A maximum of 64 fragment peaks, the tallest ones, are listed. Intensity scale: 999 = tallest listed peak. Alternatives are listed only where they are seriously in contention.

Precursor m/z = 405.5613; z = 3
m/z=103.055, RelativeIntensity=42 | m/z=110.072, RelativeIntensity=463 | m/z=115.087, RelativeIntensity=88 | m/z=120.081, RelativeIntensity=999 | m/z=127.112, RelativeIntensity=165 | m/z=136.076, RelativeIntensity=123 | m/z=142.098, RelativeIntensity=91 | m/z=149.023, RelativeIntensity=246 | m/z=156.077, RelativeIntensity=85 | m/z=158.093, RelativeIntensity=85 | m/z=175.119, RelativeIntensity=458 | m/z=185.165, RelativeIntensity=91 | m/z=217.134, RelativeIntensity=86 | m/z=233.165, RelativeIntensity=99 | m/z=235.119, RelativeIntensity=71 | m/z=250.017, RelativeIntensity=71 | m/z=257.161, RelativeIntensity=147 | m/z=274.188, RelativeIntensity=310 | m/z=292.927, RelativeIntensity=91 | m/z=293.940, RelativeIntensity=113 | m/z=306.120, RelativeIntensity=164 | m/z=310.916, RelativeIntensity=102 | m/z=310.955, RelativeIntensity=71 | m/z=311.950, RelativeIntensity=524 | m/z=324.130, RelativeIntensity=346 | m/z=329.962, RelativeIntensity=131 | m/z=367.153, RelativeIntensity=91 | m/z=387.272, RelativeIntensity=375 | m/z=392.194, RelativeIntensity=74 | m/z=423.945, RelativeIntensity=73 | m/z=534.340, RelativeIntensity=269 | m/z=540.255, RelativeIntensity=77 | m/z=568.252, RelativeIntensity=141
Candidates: {"ADHPFLFIVR": "99%"}
Modifications: none
Calculated mass: 1213.6608 Da
Bonds covered: 6 of 9
Measured neutral mass: 1213.662 Da
Stretches of unproven order: A1-H3, P4-F5
Explained peaks: {"110.072": "imm H", "120.081": "imm F", "158.093": "y1-NH3", "175.119": "y1", "235.119": "internal HP", "257.161": "y2-NH3", "274.188": "y2", "306.120": "b3-H2O", "324.130": "b3", "387.272": "y3", "534.340": "y4", "540.255": "a5", "568.252": "b5"}

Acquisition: The sample originates from Rattus norvegicus. Experimental condition: method: nanoLC-MS/MS, data-dependent acquisition, label-free. Proteolytic enzyme: trypsin.